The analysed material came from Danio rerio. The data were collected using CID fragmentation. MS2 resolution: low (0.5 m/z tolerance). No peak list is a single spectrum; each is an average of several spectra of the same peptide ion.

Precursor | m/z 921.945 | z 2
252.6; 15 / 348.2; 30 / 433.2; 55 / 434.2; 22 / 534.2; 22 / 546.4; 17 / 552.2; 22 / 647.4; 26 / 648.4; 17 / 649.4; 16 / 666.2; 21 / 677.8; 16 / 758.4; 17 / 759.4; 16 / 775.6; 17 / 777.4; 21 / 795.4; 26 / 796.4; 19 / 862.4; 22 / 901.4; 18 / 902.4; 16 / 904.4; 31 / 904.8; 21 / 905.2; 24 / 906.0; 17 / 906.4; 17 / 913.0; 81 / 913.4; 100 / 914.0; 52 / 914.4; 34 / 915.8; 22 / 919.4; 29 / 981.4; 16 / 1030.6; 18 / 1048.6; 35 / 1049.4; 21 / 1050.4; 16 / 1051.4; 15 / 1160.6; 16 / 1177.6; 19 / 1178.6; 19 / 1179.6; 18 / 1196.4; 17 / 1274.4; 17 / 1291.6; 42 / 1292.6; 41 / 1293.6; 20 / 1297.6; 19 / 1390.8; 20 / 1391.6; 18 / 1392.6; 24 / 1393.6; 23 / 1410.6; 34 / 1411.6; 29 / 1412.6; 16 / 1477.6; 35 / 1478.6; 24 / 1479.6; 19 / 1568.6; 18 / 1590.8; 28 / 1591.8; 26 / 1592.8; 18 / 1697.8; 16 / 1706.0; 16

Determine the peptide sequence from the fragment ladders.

The precursor at m/z 921.945, charge 2+, has a neutral mass of 1841.875 Da.

y series, read from the C-terminus, beginning at water plus a proton (19.018):
y ion 433.2: +414.2 = a gap that this step does not resolve
y ion 546.4: +113.2 = L/I
y ion 647.4: +101.0 = T
y ion 775.6: +128.2 = K/Q
y ion 862.4: +86.8 = S
y ion 919.4: +57.0 = G
y ion 1048.6: +129.2 = E
y ion 1177.6: +129.0 = E
y ion 1291.6: +114.0 = N
y ion 1390.8: +99.2 = V
y ion 1477.6: +86.8 = S
y ion 1590.8: +113.2 = L/I
y ion 1706.0: +115.2 = D
Last y ion to MH+: 136.9 = H

From a start of one proton (1.007), the b ions read from the N-terminal end:
b ion 552.2: +551.2 = a gap that this step does not resolve
b ion 666.2: +114.0 = N
b ion 795.4: +129.2 = E
b ion 981.4: +186.0 = a gap consistent with W, or A + D, or E + G, or S + V
b ion 1196.4: +215.0 = a gap consistent with K/Q + S, or N + T
b ion 1297.6: +101.2 = T
b ion 1410.6: +113.0 = L/I
b ion 1568.6: +158.0 = a gap consistent with A + S, or G + T
Mass difference, last b ion to MH+ minus H2O: 256.3 = maybe K/Q + K/Q

Partial sequence: HDLSVNEEGS(K/Q)TL<gap 158.0><gap 256.3>. Each L may be isoleucine.

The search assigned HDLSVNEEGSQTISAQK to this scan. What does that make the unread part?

158.0: SA, 158.069 by calculation
256.3: QK, 256.154 by calculation
Total: 1841.876 Da calculated, 1841.875 Da from the precursor.

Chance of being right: 0.99
Matched peaks: {"348.2": "b3-H2O", "433.2": "y4", "434.2": "y4 M+1", "534.2": "b5-H2O", "546.4": "y5", "552.2": "b5", "647.4": "y6", "666.2": "b6", "758.4": "y7-NH3", "775.6": "y7", "777.4": "b7-H2O", "795.4": "b7", "862.4": "y8", "901.4": "y9-H2O", "913.4": "parent-H2O^2", "919.4": "y9", "981.4": "b9", "1048.6": "y10", "1049.4": "y10 M+1", "1160.6": "y11-NH3", "1177.6": "y11", "1196.4": "b11", "1291.6": "y12", "1292.6": "y12 M+1", "1297.6": "b12", "1390.8": "y13", "1392.6": "b13-H2O", "1410.6": "b13", "1411.6": "b13 M+1", "1477.6": "y14", "1478.6": "y14 M+1", "1568.6": "b15", "1590.8": "y15", "1591.8": "y15 M+1", "1706.0": "y16"}